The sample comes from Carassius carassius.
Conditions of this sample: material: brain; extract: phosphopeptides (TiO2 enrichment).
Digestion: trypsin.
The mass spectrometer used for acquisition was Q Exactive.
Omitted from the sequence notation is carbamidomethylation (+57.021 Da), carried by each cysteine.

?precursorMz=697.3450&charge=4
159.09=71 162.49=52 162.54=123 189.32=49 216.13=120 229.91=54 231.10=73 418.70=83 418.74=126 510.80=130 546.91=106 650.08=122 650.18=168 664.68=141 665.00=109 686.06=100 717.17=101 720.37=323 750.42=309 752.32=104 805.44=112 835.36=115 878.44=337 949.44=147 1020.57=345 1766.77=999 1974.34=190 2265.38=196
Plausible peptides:
* SKVVLQHLDPPFGTDNCSAWDSGKK - 60%
* another sequence or form - 40%
Neutral mass: 2785.351 Da
Identified fragments: 159.09 Imm-W, 216.13 b2, 510.80 b9^2+, 720.37 y6, 835.36 y15^2+, 878.44 y8, 1020.57 b9, 1766.77 y16